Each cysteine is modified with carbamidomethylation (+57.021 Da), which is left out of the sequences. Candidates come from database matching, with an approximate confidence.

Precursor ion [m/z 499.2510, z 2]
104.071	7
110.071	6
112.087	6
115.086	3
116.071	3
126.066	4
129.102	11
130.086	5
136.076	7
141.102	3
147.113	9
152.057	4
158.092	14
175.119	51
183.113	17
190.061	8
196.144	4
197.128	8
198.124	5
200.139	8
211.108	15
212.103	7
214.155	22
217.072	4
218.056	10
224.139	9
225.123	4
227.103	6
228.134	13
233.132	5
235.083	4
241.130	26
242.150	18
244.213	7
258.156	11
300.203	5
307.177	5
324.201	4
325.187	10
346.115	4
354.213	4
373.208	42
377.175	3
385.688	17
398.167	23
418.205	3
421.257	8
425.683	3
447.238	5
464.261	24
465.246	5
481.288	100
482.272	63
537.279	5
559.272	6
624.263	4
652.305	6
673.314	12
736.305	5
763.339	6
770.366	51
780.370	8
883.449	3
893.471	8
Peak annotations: y1 +K = 147.113, y3 +PE = 373.208, y5 +AD = 559.272, y6 +N = 673.314, y7 +P = 770.366, y7 2+ = 385.688, b2 +LN = 228.134, b3 +P = 325.187, y1-H2O = 129.102, y1-NH3 = 130.086, y7-NH3 2+ = 377.175, b2-NH3 = 211.108, b3-H2O = 307.177, a2 = 200.139, int(PNAD) = 398.167, int(PNADPE) = 624.263
Putative peptide: LNPNADPEK, 99%
Theoretical neutral mass: 996.4876 Da
Matched intensity: 30%
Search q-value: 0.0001
Protein match: Uncharacterized protein (EHI_092080, C4LUX3)
Precursor neutral mass: 996.487 Da
Order taken from the database: L1-N2, A5-D6, P7-E8

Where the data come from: In terms of species, the sample is from Entamoeba histolytica HM-1:IMSS. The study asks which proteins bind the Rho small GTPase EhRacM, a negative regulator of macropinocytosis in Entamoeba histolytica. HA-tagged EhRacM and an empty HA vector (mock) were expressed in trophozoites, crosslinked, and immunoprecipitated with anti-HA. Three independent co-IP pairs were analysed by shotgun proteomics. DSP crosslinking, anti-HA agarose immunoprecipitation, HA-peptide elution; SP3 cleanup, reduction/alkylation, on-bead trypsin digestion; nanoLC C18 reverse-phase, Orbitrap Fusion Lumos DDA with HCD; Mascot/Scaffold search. The sample: strain: HM-1:IMSS; material: trophozoites; genotype: empty vector (pEhEx-HA mock); treatment: DSP crosslinking; medium: BIS medium; extract: anti-HA co-immunoprecipitation eluate. Proteolytic enzyme: trypsin. Run on Orbitrap Fusion Lumos.